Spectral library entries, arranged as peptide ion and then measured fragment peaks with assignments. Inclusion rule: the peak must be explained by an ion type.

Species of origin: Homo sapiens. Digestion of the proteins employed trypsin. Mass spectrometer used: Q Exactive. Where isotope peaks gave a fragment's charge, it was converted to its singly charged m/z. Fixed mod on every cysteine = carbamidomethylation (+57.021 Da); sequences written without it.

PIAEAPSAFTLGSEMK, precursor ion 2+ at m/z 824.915
120.082 6 F immonium
129.103 7 y1-18
130.087 4 y1-17
147.114 7 y1
157.135 2 int(IA-28)
169.098 4 int(AP)
183.151 100 a2
185.094 3 int(PS)
185.130 4 int(IA)
201.088 9 int(AE)
211.146 45 b2
238.120 5 int(APS-18)
256.130 7 int(APS)
272.126 12 int(AEA)
274.104 3 int(GSE)
278.155 9 y2
282.183 31 b3
298.142 2 int(EAP)
314.173 3 int(IAE)
383.233 9 a4
385.213 3 int(IAEA)
389.186 4 y3-18
403.200 6 int(PSAF)
407.195 3 y3
411.227 24 b4
454.269 7 a5
482.265 8 b5
494.231 6 y4
504.248 4 int(PSAFT)
551.253 23 y5
617.336 5 int(PSAFTL)
664.338 19 y6
747.374 3 y7-18
765.386 18 y7
912.456 12 y8
967.500 2 b10-18
983.497 8 y9
1070.527 10 y10
1149.568 8 y11-18
1167.580 61 y11
1238.620 15 y12
1367.665 6 y13
1438.698 19 y14
Certainty: high

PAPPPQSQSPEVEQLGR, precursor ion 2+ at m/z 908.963
141.103 2 a2
167.119 3 int(PP-28)
169.098 7 b2
175.120 12 y1
195.114 4 int(PP)
226.121 5 int(PQ)
232.142 2 y2
266.152 2 b3
313.154 1 int(PQS)
323.173 2 int(PPQ)
363.204 1 b4
420.226 1 int(PPPQ)
473.287 3 y4
625.298 1 int(PPQSQS)
701.398 2 y6
927.493 13 y8
1014.530 10 y9
1142.586 4 y10
1211.609 2 y11-18
1229.624 14 y11
1339.665 2 y12-18
1436.716 1 y13-18
1454.735 41 y13
1533.769 5 y14-18
1551.786 100 y14
1625.792 5 b16-17
1648.840 44 y15
Certainty: high

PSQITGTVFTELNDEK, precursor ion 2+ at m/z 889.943
120.082 23 F immonium
129.103 50 y1-18
130.087 12 y1-17
147.114 20 y1
157.098 12 a2
167.083 6 b2-18
183.115 7 int(TV-18)
185.093 14 b2
200.141 6 int(LN-28)
201.125 8 int(TV)
214.157 17 int(QI-28)
216.099 25 int(SQ)
228.136 6 int(LN)
242.152 10 int(QI)
258.146 16 y2-18
276.158 15 y2
295.142 82 b3-18
313.153 100 b3
391.188 8 y3
398.244 14 a4
426.240 19 b4
505.229 30 y4
618.312 35 y5
667.345 6 b7-18
747.357 19 y6
848.404 28 y7
995.475 55 y8
1094.538 29 y9
1234.603 8 y11-18
1252.617 39 y11
1353.661 56 y12
1466.754 11 y13
Certainty: high

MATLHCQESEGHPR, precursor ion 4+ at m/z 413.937
133.043 12 C(cam) immonium
158.093 7 y1-17
175.091 17 a2
175.120 48 y1
255.147 26 y2-17
272.173 100 y2
352.200 11 int(TLH)
409.229 7 y3
466.257 67 y4
577.286 7 y5-18
595.298 16 y5
618.766 7 y10^2+
682.331 45 y6
811.380 15 y7
1099.475 9 y9
Certainty: high

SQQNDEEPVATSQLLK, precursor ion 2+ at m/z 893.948
129.104 35 y1-18
130.087 15 y1-17
147.114 32 y1
198.088 14 b2-18
199.073 17 b2-17
216.100 73 b2
260.199 16 y2
344.158 17 b3
588.376 24 y5
689.422 22 y6
760.466 39 y7
956.585 100 y9
1085.624 14 y10
Certainty: high